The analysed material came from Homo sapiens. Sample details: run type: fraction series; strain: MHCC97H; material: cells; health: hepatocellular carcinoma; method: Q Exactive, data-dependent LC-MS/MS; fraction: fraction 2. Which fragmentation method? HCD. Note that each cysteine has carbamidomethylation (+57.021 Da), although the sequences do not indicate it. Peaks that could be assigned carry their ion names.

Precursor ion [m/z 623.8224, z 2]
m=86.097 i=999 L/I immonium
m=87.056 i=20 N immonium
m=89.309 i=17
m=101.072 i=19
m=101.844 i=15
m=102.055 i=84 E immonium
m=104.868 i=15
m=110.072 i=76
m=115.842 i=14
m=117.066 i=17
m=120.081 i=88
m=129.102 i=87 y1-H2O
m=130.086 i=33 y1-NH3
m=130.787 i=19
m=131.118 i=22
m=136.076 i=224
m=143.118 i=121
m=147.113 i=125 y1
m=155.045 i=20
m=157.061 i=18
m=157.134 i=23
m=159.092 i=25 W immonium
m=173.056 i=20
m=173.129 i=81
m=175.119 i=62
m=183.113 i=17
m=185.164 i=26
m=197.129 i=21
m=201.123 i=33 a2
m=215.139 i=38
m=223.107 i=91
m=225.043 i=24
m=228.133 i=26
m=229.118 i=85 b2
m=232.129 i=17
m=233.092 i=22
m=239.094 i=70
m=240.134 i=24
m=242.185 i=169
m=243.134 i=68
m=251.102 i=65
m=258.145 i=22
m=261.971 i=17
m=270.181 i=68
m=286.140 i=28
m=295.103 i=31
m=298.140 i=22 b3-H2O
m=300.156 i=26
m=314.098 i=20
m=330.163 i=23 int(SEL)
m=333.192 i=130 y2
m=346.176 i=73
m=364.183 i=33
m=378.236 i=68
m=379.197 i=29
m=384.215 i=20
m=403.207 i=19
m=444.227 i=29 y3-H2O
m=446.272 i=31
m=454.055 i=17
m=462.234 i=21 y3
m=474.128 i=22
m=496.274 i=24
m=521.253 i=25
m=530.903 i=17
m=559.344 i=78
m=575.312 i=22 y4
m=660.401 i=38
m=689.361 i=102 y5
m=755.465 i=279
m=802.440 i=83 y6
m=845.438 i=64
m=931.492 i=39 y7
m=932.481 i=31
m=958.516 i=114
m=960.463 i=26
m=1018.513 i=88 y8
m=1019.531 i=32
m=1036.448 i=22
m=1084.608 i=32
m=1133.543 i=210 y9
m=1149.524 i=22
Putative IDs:
1. LN[+0.9840]SELNIEWK, probability 99%
Mods: deamidation on N2
Calculated monoisotopic mass: 1245.6241 Da
From protein: Hepatocyte growth factor receptor (MET, P08581)
Neutral mass: 1245.630 Da
Residues whose order the peaks leave open: none